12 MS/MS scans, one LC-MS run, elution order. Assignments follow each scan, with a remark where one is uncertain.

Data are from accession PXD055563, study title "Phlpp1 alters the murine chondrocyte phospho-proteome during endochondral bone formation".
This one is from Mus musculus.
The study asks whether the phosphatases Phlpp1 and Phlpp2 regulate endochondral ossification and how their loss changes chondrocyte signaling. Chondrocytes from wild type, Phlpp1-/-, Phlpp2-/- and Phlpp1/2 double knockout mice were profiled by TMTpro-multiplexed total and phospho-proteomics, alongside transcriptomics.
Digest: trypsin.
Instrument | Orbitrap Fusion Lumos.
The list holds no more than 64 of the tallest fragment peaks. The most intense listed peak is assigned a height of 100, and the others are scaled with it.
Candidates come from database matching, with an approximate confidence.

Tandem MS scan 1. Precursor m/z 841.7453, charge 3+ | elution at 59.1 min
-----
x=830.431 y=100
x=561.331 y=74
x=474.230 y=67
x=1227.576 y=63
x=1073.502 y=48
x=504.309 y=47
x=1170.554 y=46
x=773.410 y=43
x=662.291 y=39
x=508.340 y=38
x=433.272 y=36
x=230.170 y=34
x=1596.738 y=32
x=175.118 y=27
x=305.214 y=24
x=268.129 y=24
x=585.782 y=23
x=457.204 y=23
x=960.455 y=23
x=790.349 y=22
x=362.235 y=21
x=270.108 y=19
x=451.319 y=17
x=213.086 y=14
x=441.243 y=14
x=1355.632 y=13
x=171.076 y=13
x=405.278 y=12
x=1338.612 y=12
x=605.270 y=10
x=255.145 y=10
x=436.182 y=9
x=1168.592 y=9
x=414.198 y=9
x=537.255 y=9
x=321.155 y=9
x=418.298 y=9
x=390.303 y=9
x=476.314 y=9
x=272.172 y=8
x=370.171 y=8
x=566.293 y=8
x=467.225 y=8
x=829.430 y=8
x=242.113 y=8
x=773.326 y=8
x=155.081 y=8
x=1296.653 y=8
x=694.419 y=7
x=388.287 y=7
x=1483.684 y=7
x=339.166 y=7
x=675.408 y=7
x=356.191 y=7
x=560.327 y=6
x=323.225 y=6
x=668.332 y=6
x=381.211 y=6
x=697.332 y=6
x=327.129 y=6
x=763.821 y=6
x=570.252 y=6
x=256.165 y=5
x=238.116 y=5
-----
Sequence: (tmtpro)-GAAGPDGPP(ox)GAQGPP(ox)GLQGMP(ox)GER [medium, 75%]; alternatively none of these [very low, 25%]
Labelled peaks:
b7	830.431
b4	561.331
y4	474.230
y12	1227.576
y10	1073.502
b3	504.309
y11	1170.554
b6	773.410
y6	662.291
b2	433.272
y16	1596.738
y1	175.118
intact tag	305.214
int(GPP(ox))	268.129
y11 2+	585.782
y4-NH3	457.204
y9	960.455
y7	790.349
b1	362.235
int(GPD)	270.108
int(PD)	213.086
y13	1355.632
int(P(ox)G)	171.076
a2	405.278
y13-NH3	1338.612
y5	605.270
b11	1168.592
y10 2+	537.255
a3	476.314
int(P(ox)GAQ)	370.171
int(PP(ox)GLQG)	566.293
int(PP(ox)GAQ)	467.225
int(P(ox)GA)	242.113
y7-NH3	773.326
int(GP)	155.081
b12	1296.653
y15	1483.684
int(PP(ox)GA)	339.166
int(GLQG)	356.191
int(PP(ox)GL)	381.211
int(GPDG)	327.129

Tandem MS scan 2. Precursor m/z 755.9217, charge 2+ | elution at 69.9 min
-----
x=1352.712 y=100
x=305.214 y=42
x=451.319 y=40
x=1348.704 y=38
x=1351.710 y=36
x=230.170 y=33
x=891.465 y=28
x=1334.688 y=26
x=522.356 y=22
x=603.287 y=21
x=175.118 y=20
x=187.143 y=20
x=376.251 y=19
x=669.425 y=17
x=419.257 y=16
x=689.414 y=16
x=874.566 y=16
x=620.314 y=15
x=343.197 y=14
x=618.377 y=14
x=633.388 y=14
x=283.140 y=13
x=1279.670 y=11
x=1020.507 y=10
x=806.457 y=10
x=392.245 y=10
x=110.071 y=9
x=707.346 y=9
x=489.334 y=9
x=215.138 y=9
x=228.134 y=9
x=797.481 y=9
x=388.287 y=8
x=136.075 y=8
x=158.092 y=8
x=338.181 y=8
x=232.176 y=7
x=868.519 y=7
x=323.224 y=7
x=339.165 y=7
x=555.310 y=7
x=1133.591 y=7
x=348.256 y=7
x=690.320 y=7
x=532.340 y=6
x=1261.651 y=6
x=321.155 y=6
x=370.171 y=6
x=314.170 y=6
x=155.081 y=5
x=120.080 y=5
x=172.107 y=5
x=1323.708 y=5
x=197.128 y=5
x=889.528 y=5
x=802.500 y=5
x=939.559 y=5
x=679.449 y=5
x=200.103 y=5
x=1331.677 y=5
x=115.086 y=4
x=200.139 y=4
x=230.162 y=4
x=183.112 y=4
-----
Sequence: (tmtpro)-AIEAISPGQYR picked at isotope +2 [fairly high, 90%]
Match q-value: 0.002
Labelled peaks:
intact tag	305.214
y8	891.465
y5-NH3	603.287
y1	175.118
b1	376.251
b4	689.414
y5	620.314
b3	618.377
int(PGQ)	283.140
y9	1020.507
y6	707.346
b2	489.334
imm(Y)	136.075
y1-NH3	158.092
y2	338.181
y10	1133.591
a1	348.256
y6-NH3	690.320
y2-NH3	321.155
int(SPGQ)	370.171
int(IEA)	314.170
b6	889.528
b5	802.500

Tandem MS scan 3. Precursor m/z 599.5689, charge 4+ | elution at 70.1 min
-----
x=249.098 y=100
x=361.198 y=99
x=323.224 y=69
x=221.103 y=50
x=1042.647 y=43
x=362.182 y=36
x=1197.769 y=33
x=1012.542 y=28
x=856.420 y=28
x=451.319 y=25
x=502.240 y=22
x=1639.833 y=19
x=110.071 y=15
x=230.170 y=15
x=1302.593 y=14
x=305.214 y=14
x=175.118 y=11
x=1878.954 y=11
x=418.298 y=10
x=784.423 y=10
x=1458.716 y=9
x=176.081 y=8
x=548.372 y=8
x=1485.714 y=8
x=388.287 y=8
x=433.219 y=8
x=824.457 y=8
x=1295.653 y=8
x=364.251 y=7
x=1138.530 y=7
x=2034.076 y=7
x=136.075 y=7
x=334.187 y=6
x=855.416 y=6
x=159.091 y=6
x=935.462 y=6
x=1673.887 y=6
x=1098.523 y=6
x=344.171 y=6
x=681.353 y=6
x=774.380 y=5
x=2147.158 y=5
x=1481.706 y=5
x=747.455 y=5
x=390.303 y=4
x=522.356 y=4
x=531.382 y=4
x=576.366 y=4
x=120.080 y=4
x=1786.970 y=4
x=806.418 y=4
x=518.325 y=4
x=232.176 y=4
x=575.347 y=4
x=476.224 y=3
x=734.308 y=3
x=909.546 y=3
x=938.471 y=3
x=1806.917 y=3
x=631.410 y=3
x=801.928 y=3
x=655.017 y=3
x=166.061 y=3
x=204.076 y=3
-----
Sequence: (tmtpro)-Q(-nh3)HLASIYEK(tmtpro)EEDWR [medium, 70%]; alternatively none of these [very low, 30%]
Labelled peaks:
y2	361.198
imm(H)	110.071
intact tag	305.214
y1	175.118
y8	1458.716
b5	824.457
y7	1295.653
imm(Y)	136.075
imm(W)	159.091
y2-NH3	344.171
int(K(tmtpro)EED)	806.418
y3	476.224
y5	734.308

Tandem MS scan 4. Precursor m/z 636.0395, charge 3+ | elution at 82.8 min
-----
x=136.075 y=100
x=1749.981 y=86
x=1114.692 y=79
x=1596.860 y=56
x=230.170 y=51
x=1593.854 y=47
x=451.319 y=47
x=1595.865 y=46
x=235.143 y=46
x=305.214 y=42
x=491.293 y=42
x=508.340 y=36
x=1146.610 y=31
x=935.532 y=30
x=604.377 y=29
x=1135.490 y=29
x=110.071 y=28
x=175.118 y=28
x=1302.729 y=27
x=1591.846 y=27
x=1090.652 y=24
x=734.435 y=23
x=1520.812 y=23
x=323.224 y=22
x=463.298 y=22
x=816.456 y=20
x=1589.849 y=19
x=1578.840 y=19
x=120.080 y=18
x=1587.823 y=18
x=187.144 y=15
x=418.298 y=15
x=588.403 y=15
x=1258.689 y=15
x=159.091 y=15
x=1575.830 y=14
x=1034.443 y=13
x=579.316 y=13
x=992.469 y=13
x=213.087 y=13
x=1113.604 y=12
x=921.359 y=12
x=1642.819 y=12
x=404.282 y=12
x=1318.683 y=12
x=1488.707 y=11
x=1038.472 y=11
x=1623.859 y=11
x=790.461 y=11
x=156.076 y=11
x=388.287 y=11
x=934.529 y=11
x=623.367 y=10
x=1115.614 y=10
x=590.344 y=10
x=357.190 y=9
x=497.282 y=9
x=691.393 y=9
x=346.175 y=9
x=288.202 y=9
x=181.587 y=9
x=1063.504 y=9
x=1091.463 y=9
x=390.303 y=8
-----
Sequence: (tmtpro)-WLPDVTRPEGK(tmtpro) [high, 99%]
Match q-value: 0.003
Peptide ends: one end was not made by the enzyme
Labelled peaks:
y1	451.319
intact tag	305.214
b1	491.293
y2	508.340
b2	604.377
y9	1302.729
y7	1090.652
y4	734.435
a1	463.298
b4	816.456
imm(W)	159.091

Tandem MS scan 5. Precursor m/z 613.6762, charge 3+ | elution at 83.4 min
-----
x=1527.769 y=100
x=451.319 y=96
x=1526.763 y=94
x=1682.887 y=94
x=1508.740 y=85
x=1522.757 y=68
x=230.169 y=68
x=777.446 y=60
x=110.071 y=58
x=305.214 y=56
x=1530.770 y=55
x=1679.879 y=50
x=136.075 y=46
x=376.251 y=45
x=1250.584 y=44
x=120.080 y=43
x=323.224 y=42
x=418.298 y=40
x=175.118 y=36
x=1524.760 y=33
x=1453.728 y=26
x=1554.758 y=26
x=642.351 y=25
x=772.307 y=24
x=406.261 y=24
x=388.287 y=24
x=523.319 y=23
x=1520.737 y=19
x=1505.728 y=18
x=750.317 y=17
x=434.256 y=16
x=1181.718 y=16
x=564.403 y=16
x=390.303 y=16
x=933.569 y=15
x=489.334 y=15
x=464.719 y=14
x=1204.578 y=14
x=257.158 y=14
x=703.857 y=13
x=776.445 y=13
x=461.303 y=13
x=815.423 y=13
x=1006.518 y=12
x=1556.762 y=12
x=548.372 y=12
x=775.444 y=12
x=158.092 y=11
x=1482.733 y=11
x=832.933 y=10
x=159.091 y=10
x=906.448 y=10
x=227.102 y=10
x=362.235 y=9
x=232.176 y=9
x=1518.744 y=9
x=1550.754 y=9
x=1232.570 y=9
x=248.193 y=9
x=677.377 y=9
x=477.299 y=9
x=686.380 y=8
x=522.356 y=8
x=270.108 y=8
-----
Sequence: unassigned

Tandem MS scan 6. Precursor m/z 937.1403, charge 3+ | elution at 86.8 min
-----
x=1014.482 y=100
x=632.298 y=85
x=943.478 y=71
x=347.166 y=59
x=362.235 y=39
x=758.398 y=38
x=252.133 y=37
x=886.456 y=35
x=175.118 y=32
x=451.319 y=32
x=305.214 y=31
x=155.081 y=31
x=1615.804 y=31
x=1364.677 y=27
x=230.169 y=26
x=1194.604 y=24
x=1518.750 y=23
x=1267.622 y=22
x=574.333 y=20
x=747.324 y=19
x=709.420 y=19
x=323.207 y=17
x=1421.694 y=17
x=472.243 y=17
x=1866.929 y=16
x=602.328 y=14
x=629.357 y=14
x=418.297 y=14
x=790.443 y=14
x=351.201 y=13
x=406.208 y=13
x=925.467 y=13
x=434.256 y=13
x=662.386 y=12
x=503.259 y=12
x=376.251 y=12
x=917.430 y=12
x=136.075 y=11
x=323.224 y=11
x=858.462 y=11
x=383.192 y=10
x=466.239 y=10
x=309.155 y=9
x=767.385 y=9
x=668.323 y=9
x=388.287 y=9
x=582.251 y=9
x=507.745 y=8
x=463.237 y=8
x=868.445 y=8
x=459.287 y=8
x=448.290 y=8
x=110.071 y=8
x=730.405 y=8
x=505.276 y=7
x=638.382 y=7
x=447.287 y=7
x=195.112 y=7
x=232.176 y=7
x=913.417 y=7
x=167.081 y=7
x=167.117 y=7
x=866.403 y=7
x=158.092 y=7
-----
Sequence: (tmtpro)-GPP(ox)GEQGPPGPPGPPGVPGIDGIDGDR [medium, 75%]; alternatively none of these [very low, 25%]
Labelled peaks:
y10	1014.482
y6	632.298
b7	943.478
y3	347.166
b1	362.235
b5	758.398
int(GPP)	252.133
b6	886.456
y1	175.118
intact tag	305.214
int(GP)	155.081
y17	1615.804
y14	1364.677
b10	1194.604
y16	1518.750
y13	1267.622
y7	747.324
y15	1421.694
y20	1866.929
b4	629.357
int(PPGV)	351.201
int(PGPPG)	406.208
b7-H2O	925.467
int(PPGPPG)	503.259
y9	917.430
a6	858.462
int(PGID)	383.192
int(GPPG)	309.155
int(PP(ox)GEQG)	582.251
y10 2+	507.745
b6-H2O	868.445
b2	459.287
a5	730.405
int(PGPPGV)	505.276
int(PP)	195.112
int(PP-CO)	167.117
y1-NH3	158.092

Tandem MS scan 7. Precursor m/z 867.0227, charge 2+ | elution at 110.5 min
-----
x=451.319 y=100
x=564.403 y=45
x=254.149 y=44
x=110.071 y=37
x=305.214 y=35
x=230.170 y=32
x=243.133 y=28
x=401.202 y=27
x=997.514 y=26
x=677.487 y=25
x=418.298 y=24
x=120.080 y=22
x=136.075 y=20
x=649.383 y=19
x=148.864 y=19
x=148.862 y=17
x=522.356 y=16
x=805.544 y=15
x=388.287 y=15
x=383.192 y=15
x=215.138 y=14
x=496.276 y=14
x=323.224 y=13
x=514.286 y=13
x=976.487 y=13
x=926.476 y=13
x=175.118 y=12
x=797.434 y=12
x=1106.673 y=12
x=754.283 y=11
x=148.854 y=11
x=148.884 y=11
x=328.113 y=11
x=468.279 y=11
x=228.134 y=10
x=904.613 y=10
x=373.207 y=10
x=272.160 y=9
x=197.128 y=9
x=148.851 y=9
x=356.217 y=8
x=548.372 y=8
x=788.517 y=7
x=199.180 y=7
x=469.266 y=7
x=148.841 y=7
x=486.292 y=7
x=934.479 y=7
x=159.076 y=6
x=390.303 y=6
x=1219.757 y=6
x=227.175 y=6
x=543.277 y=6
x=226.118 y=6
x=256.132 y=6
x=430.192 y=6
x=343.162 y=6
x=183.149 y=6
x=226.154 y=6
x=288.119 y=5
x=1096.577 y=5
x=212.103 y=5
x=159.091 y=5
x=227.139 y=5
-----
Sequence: GTIEILSDVQLIK(tmtpro) [high, 99%]
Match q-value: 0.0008
Labelled peaks:
y1	451.319
y2	564.403
b3-H2O	254.149
intact tag	305.214
b4	401.202
y3	677.487
y4	805.544
b4-H2O	383.192
b5-H2O	496.276
b5	514.286
y7	1106.673
y5	904.613
a4	373.207
b3	272.160
int(IEI)	356.217
y4-NH3	788.517
a5	486.292
b2	159.076
y8	1219.757
int(SDVQ)	430.192
int(DVQ)	343.162

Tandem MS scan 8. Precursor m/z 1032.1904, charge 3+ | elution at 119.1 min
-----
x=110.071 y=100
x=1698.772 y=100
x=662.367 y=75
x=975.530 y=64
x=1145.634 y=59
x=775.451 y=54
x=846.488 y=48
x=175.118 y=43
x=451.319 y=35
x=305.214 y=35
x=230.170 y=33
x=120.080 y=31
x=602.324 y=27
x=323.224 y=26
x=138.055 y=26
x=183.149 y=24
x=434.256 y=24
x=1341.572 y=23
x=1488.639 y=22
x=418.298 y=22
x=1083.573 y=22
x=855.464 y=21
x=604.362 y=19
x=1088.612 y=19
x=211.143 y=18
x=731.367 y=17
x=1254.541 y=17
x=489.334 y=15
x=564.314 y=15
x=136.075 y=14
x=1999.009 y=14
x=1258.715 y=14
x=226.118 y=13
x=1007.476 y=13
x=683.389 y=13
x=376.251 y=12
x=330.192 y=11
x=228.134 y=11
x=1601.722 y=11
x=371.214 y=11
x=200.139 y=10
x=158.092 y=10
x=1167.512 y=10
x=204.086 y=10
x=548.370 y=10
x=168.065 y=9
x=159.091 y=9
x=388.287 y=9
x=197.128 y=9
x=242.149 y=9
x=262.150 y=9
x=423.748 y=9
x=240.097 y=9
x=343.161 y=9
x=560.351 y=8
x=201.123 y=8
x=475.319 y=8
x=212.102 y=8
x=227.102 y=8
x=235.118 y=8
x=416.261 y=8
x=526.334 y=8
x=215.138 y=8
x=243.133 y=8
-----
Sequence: (tmtpro)-ELDLAELGLHPLFSSC(cam)FEEGELQR picked at isotope +1 [high, 99%]
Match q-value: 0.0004
Labelled peaks:
imm(H)	110.071
y14	1698.772
b3	662.367
b6	975.530
b8	1145.634
b4	775.451
b5	846.488
y1	175.118
intact tag	305.214
imm(F)	120.080
y5	602.324
int(PL-CO)	183.149
b1	434.256
y11	1341.572
y12	1488.639
b7	1088.612
int(PL)	211.143
y6	731.367
y10	1254.541
b9	1258.715
y8	1007.476
y13	1601.722
y1-NH3	158.092
y9	1167.512
int(LQ)	242.149
int(HP)	235.118
y3	416.261
int(EL-CO)	215.138
int(EL)	243.133

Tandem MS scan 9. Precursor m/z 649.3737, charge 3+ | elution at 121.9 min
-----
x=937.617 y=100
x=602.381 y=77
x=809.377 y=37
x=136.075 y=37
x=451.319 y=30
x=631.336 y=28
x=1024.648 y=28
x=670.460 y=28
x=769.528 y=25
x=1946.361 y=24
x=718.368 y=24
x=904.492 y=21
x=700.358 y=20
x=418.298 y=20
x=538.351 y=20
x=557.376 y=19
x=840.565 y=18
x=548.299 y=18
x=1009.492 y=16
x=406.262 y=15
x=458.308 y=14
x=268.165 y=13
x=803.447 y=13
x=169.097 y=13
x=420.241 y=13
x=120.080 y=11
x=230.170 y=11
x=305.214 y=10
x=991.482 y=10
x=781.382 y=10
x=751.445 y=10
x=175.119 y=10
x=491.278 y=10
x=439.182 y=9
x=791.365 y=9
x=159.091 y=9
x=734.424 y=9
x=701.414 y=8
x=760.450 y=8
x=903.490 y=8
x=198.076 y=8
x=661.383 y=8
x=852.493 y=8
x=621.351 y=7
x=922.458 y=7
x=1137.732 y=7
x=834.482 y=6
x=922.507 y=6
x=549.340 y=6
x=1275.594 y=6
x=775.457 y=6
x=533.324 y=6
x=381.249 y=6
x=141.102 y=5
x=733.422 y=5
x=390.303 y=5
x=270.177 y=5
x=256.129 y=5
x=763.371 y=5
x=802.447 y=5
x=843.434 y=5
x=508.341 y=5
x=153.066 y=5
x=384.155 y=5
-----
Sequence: (tmtpro)-N(deam)AGTC(cam)LSPAVIVGLLR [high, 99%]
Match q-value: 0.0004
Labelled peaks:
y9	937.617
b5	809.377
b4-H2O	631.336
y10	1024.648
y6	670.460
y7	769.528
y5	557.376
y8	840.565
b3	548.299
b7	1009.492
y4	458.308
int(PAV)	268.165
int(PA)	169.097
b1	420.241
intact tag	305.214
b7-H2O	991.482
a5	781.382
y1	175.119
b2	491.278
b5-H2O	791.365
b6	922.458
y11	1137.732
int(PAVI)	381.249
int(PA-CO)	141.102
int(SPA)	256.129

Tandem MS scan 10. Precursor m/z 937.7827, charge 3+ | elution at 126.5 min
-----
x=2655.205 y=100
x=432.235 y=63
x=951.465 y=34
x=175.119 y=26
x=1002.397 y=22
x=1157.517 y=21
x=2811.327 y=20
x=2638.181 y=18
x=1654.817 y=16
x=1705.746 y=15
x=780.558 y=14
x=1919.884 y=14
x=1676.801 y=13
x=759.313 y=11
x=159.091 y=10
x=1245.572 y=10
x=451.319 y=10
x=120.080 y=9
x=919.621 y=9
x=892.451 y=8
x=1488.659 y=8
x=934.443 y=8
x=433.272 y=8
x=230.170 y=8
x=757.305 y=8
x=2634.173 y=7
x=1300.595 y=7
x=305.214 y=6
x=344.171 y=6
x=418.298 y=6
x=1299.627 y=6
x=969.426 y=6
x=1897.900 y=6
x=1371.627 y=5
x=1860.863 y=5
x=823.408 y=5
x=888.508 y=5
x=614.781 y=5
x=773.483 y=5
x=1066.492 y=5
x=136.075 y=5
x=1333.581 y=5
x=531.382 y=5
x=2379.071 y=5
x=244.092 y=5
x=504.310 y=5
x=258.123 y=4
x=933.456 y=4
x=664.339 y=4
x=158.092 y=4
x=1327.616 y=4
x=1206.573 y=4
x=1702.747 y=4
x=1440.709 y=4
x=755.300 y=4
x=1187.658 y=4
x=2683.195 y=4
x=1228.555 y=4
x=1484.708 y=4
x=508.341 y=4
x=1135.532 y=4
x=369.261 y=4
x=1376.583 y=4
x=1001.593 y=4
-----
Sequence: (tmtpro)-QAC(cam)LDQDAVIASFDQLYDAWR, carrying a sodium ion in place of a proton (+21.982 Da) at an undetermined site [fairly high, 90%]
Labelled peaks:
y3	432.235
y7	951.465
y1	175.119
b7	1157.517
precursor	2811.327
y14	1654.817
y16	1919.884
imm(W)	159.091
imm(F)	120.080
b5	892.451
y7-NH3	934.443
b1	433.272
y10	1300.595
intact tag	305.214
y2-NH3	344.171
a9	1299.627
y11	1371.627
b14	1860.863
y6	823.408
y8	1066.492
imm(Y)	136.075
y20	2379.071
int(DQ)	244.092
b2	504.310
int(AW)	258.123
y7-H2O	933.456
b3	664.339
y1-NH3	158.092
b9	1327.616
b10	1440.709
b8	1228.555
y12	1484.708

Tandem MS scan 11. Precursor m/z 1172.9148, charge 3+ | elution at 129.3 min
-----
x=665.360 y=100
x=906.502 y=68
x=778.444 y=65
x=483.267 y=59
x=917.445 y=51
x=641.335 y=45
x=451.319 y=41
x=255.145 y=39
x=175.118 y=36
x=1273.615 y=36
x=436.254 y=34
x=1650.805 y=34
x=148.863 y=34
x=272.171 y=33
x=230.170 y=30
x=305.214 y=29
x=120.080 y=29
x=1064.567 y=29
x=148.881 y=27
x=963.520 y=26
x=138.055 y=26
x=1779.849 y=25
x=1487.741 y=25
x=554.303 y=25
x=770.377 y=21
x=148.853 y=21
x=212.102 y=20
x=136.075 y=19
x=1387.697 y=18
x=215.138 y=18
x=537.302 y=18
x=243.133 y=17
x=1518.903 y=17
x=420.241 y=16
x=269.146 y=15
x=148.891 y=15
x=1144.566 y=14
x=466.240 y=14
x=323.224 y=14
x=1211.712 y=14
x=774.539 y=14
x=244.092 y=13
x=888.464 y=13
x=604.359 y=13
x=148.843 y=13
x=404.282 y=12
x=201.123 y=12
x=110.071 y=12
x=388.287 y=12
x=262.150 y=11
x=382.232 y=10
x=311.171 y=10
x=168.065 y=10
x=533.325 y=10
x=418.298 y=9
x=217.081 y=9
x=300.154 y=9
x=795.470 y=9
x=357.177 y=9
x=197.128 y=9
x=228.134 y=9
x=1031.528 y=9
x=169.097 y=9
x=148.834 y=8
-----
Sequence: (tmtpro)-MTQLQGTM(ox)GLGN(deam)AIEYTIENIFESAPNPR [fairly high, 90%]
Labelled peaks:
b3	665.360
b5	906.502
b4	778.444
y4	483.267
y8	917.445
y6	641.335
y2-NH3	255.145
y1	175.118
y11	1273.615
b1	436.254
y14	1650.805
y2	272.171
intact tag	305.214
imm(F)	120.080
b7	1064.567
b6	963.520
y15	1779.849
y13	1487.741
y5	554.303
y7	770.377
int(PN)	212.102
imm(Y)	136.075
int(TI)	215.138
b2	537.302
int(IE)	243.133
y10	1144.566
y4-NH3	466.240
int(EN)	244.092
int(ES)	217.081
int(N(deam)AI)	300.154
int(IEN)	357.177
int(TI-H2O)	197.128
int(NI)	228.134
int(AP)	169.097

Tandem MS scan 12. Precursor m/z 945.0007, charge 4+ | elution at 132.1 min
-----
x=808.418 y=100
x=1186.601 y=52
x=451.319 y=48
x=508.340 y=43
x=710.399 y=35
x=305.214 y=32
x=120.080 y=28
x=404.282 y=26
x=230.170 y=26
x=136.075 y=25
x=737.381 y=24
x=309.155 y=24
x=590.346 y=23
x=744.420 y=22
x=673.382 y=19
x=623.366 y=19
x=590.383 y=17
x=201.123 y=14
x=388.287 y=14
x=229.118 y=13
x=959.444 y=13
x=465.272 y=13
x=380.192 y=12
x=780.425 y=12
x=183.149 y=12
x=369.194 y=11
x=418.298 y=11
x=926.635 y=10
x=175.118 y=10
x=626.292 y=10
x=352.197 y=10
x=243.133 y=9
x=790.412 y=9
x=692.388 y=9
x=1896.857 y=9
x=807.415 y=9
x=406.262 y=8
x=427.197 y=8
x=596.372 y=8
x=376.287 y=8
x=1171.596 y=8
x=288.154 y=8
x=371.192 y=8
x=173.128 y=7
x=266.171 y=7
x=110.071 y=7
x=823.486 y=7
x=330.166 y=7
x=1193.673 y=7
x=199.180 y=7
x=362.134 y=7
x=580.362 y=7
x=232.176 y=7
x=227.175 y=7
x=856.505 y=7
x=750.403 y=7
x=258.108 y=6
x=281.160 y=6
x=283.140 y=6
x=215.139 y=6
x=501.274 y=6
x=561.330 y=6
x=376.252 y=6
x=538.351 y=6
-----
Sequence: (tmtpro)-VGEM(ox)APPNAYTVTDLVEYSIIIEQLSN(deam)GK(tmtpro) [fairly high, 90%]
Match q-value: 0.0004
Labelled peaks:
b5	808.418
y1	451.319
y2	508.340
y4	710.399
intact tag	305.214
b1	404.282
imm(Y)	136.075
b4	737.381
int(PPN)	309.155
b3	590.346
b5-CH4SO	744.420
b4-CH4SO	673.382
y3	623.366
int(APPN)	380.192
a5	780.425
b5-H2O	790.412
y4-H2O	692.388
a1	376.287
int(IEQ)	371.192
y5	823.486
int(TDL)	330.166
y8	1193.673
int(PNA)	283.140